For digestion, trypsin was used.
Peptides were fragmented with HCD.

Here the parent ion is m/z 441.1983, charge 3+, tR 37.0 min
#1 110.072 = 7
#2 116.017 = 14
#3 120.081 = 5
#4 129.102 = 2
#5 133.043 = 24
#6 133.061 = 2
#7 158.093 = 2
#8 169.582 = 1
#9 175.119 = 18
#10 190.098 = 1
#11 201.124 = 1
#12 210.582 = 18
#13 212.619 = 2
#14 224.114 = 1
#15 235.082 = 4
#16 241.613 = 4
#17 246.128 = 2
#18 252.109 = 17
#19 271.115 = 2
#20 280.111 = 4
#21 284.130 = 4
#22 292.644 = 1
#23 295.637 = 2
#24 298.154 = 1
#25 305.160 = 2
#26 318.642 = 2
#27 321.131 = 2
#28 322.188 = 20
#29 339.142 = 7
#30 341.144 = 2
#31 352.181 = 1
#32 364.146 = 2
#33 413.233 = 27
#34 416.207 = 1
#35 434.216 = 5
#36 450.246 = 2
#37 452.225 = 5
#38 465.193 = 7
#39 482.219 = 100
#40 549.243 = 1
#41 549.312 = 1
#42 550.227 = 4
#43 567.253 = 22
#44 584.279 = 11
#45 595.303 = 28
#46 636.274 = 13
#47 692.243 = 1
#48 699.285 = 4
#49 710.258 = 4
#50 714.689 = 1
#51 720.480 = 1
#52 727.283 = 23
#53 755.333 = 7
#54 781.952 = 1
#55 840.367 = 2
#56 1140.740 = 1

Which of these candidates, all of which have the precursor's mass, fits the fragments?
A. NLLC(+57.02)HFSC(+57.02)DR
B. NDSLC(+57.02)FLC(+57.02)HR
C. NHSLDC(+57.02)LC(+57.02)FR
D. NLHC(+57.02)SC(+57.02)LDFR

Answer: C

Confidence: 0.99
Ion assignments:
imm H 110.072
imm F 120.081
imm C(cam) 133.043
y1-NH3 158.093
y1 175.119
SL internal 201.124
a2 224.114
b2-NH3 235.082
y3++ 241.613
b2 252.109
b5++ 284.130
y4++ 298.154
y2-NH3 305.160
b3-H2O 321.131
y2 322.188
b3 339.142
b6++ 364.146
b4-H2O 434.216
b4 452.225
y3-NH3 465.193
y3 482.219
b5-H2O 549.243
b5-NH3 550.227
b5 567.253
y4 595.303
a6 699.285
b6-NH3 710.258
b6 727.283
y5 755.333
b7 840.367